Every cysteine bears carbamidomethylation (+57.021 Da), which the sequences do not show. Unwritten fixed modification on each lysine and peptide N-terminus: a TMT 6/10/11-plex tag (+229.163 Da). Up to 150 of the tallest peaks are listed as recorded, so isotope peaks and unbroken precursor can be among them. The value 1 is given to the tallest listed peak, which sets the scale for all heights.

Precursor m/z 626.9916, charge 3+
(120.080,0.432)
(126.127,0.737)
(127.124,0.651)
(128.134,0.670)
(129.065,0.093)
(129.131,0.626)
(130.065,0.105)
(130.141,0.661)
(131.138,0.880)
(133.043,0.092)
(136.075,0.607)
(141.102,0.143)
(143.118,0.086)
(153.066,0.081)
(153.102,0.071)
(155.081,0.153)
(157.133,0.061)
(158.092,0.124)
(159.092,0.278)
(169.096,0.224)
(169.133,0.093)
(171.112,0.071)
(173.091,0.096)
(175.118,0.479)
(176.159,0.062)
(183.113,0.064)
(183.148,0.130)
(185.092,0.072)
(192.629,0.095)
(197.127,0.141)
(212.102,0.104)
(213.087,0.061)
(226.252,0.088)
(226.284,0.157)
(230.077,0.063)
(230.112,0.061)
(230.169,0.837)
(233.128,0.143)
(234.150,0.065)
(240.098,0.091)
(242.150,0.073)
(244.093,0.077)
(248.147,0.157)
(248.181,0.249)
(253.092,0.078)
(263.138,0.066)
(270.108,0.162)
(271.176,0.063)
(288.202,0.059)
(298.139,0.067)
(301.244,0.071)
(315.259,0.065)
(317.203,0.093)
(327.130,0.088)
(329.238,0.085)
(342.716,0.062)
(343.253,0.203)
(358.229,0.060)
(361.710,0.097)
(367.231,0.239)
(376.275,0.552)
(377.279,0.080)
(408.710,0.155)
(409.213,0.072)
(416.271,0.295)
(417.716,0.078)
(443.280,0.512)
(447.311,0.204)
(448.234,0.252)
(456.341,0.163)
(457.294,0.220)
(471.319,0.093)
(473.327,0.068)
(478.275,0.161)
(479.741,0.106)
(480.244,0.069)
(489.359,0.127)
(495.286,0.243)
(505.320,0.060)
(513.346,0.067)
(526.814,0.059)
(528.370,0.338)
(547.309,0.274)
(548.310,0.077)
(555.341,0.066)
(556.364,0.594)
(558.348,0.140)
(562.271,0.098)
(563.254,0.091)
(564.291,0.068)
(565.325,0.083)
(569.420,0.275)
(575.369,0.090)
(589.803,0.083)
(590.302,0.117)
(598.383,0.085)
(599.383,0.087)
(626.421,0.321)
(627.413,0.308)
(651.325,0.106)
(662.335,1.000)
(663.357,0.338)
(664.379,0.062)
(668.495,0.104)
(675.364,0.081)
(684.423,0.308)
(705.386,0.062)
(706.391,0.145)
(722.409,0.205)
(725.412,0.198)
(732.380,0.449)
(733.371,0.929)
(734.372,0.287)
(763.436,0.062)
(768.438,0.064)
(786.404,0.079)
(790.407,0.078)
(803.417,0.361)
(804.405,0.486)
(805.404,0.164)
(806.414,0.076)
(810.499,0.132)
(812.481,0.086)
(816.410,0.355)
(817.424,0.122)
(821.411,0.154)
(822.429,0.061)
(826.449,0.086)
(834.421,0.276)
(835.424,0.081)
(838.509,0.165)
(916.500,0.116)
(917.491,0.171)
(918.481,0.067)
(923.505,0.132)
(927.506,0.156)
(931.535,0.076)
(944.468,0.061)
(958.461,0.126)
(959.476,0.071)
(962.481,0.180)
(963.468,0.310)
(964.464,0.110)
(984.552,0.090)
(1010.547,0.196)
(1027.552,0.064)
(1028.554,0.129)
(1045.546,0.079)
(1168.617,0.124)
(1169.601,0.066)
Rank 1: SVMDATQ[Deamidated]IAGLNCLR - 0.90
Backbone bonds with an ion: 14 of 14 | Source protein: Heat shock 70 kDa protein 4 (HSPA4, P34932) | Precursor neutral mass: 1877.953 Da
Fragment ions:
* 175.12 = y1
* 288.20 = y2
* 448.23 = y3
* 562.27 = y4
* 675.36 = y5
* 732.38 = y6
* 803.42 = y7
* 916.50 = y8
* 1045.55 = y9
* 317.20 = b1
* 416.27 = b2
* 547.31 = b3
* 662.34 = b4
* 733.37 = b5
* 834.42 = b6
* 963.47 = b7
* 158.09 = y1-NH3
* 271.18 = y2-NH3
* 816.41 = b6-H2O
* 242.15 = int. IAG
* 133.04 = Imm-C(cam)
* 230.17 = cleaved tag
* 126.13 = reporter
* 127.12 = reporter
* 128.13 = reporter
* 129.13 = reporter
* 130.14 = reporter
* 131.14 = reporter
* 548.31 = b3 iso1
* 734.37 = b5 iso1
* 835.42 = b6 iso1
* 964.46 = b7 iso1

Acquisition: Sample from Homo sapiens. Conditions of this sample: strain: SaOS-2; material: osteosarcoma cells; tmt mix: MST4 overexpression and empty vector control, three replicates each. The digesting enzyme was trypsin. Acquired on Orbitrap Fusion with HCD.